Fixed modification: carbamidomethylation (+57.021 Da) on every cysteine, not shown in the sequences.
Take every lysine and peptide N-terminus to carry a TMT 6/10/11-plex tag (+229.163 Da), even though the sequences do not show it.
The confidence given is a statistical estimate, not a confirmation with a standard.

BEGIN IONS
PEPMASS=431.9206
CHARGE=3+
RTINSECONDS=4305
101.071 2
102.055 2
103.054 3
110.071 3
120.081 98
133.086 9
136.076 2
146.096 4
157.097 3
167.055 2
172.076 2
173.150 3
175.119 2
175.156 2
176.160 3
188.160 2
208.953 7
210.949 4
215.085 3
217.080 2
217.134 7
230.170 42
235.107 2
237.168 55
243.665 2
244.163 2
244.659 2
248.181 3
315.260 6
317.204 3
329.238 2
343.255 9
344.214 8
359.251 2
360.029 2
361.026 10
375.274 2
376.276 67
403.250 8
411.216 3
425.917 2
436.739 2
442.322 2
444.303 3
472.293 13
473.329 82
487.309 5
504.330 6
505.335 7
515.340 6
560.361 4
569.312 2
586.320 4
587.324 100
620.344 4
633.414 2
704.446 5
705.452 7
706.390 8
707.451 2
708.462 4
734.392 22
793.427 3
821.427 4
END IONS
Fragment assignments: b3+ 587.32; immonium F 120.08; y2+ 473.33; y1+ 376.28; y2++ 237.17; cleaved tag 230.17; b4+ 734.39; b2+ 472.29; b1+ 343.26; a1+ 315.26; y3+ 560.36; b5+ 821.43; a2+ 444.30; a5+ 793.43; int(FS) 235.11; b3-H2O+ 569.31; parent-H2O+++ 425.92; immonium E 102.06; y1-NH3+ 359.25
Proposed peptide: LEDFSPK
P(correct): 0.99
Not ruled out: none in contention
Elemental formula: C54[13C]8H98N10[15N]2O17
Precursor error: +1.4 ppm
Bonds covered: 6 of 6
Organism: Bos taurus
Observed mass: 1292.740 Da

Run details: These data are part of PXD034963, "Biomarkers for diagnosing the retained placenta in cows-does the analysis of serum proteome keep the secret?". The sample comes from Bos taurus. Experimental condition: material: serum; time: 12-24 h after calving; mixed groups: retained placenta and physiologic puerperium samples plus pooled internal standard. Peptides were generated by digestion with trypsin. Measured on Q Exactive.